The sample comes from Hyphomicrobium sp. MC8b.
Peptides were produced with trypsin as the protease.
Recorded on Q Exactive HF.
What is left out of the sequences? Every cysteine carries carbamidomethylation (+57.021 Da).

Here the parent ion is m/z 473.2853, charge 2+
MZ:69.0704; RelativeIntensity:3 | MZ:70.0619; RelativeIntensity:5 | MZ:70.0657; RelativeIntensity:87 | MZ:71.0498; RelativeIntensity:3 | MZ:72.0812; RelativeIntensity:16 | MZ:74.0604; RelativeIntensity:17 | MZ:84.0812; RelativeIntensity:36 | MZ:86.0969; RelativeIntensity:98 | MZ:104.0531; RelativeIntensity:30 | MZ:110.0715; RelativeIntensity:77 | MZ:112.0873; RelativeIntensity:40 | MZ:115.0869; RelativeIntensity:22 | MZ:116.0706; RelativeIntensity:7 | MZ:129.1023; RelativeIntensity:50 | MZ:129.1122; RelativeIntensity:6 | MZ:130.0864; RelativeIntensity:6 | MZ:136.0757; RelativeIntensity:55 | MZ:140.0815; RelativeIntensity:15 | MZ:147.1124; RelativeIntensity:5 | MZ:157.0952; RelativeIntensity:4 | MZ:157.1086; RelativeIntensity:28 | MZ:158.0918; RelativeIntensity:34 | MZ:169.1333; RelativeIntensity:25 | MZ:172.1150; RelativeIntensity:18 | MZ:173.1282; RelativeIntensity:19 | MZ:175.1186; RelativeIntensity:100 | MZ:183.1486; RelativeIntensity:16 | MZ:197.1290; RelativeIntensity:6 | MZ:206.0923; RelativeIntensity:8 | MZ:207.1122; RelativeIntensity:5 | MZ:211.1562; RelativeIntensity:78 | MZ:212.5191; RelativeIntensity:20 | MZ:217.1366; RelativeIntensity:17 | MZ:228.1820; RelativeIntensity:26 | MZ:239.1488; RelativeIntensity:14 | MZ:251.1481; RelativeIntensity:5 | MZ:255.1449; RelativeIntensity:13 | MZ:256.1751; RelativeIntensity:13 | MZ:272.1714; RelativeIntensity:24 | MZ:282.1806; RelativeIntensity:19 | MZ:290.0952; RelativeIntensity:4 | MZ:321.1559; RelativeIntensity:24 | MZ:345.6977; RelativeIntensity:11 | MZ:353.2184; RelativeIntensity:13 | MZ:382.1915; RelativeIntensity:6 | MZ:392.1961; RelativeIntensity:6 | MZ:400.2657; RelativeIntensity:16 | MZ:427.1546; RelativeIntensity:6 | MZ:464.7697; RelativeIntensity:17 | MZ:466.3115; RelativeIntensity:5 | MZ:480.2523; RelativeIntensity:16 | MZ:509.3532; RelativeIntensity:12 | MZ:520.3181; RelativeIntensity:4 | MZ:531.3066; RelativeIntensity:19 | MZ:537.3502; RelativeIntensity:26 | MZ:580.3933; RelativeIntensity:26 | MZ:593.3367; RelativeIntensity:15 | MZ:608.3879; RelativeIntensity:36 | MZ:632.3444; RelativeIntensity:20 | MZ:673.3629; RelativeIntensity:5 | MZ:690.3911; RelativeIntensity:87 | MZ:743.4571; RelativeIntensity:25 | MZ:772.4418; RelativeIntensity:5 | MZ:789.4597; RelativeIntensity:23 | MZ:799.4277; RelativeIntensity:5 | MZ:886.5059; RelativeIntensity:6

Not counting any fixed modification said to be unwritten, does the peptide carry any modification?
No, none.

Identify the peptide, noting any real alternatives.
#1 RVPLAAYR 99%

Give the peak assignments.
70.07 [imm(P)], 72.08 [imm(V)], 86.10 [imm(L/I)], 112.09 [imm(R-17)], 129.11 [a1], 136.08 [imm(Y)], 157.11 [y1-18], 158.09 [y1-17], 169.13 [internal-VP-28], 175.12 [y1], 197.13 [internal-VP], 228.18 [a2], 239.15 [b2-17], 256.18 [b2], 282.18 [internal-PLA], 321.16 [y2-17], 345.70 [y6(2+)], 353.22 [internal-PLAA], 392.20 [y3-17], 464.77 [precursor-17(2+)], 466.31 [b4], 480.25 [y4], 509.35 [a5], 520.32 [b5-17], 537.35 [b5], 580.39 [a6], 593.34 [y5], 608.39 [b6], 673.36 [y6-17], 690.39 [y6], 772.44 [y7-17], 789.46 [y7]